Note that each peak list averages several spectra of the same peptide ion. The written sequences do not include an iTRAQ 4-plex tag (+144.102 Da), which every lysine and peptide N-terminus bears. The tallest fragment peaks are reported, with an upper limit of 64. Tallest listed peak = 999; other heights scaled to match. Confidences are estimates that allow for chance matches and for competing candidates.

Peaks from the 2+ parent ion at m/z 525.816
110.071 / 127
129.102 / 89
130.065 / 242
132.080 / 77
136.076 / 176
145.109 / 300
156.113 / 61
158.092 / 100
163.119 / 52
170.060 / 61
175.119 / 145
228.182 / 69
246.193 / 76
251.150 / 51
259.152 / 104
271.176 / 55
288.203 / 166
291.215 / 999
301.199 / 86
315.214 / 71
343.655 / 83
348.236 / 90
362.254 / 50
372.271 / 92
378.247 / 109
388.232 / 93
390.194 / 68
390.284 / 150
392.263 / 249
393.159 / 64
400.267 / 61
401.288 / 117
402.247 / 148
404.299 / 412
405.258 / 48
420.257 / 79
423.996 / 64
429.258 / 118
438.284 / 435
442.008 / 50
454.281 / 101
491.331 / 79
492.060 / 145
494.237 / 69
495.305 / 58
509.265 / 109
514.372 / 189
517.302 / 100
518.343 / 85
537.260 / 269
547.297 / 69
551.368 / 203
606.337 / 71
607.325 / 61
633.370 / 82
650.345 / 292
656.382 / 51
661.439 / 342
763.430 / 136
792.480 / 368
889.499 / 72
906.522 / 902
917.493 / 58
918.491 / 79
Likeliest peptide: NMFILLR - secure
Modified residues: only the fixed ones; Calculated monoisotopic mass: 1049.6178 Da; Matched intensity: 30%; Cleavages seen: 6 of 6
Matched peaks:
mz,ion
175.119,y1+
288.203,y2+
401.288,y3+
514.372,y4+
661.439,y5+
792.480,y6+
259.152,b1+
390.194,b2+
537.260,b3+
650.345,b4+
763.430,b5+
158.092,y1-NH3+
271.176,y2-NH3+
388.232,y6-NH3++
509.265,a3+
517.302,parent-NH3++
145.109,whole tag

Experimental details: The biological source of the sample is Plasmodium falciparum. The spectra were recorded with HCD fragmentation.